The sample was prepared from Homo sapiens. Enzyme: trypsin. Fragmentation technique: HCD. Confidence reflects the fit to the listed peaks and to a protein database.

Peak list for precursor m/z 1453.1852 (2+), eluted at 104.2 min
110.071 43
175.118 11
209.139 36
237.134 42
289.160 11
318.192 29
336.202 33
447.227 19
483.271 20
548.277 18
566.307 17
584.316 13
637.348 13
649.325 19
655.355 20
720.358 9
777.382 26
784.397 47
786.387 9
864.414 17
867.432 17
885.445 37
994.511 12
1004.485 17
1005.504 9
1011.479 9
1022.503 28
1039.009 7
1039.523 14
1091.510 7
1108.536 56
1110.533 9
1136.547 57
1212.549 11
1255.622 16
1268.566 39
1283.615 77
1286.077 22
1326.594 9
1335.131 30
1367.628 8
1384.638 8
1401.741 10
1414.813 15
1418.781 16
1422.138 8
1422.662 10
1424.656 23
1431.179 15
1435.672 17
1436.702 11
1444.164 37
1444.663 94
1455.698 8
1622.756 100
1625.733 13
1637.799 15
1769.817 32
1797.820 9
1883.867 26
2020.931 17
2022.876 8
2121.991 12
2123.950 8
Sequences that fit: {"HVVFTAETHNFPTGVC[Carbamidomethyl]PFSGATTGTGGR": "99%"}
Mods: carbamidomethylation on C16
Elemental formula: C127H189N37O40S
Theoretical neutral mass: 2904.3613 Da
Intensity explained: 80%
Source protein: Phosphoribosylformylglycinamidine synthase (PFAS, O15067)
Species: Homo sapiens
Peak identities: 175.118 y1, 289.160 y3, 447.227 y5, 548.277 y6, 649.325 y7, 720.358 y8, 777.382 y9, 864.414 y10, 1011.479 y11, 1108.536 y12, 1268.566 y13, 1367.628 y14, 1424.656 y15, 1622.756 y17, 1769.817 y18, 1883.867 y19, 2020.931 y20, 1335.131 y26^2, 237.134 b2, 336.202 b3, 483.271 b4, 584.316 b5, 655.355 b6, 784.397 b7, 885.445 b8, 1022.503 b9, 1136.547 b10, 1283.615 b11, 1637.799 b15, 1797.820 b16, 1091.510 y12-17, 318.192 b3-18, 566.307 b5-18, 637.348 b6-18, 867.432 b8-18, 1004.485 b9-18, 209.139 a2, 994.511 a9, 1255.622 a11, 1444.663 precursor-17^2, 110.071 imm H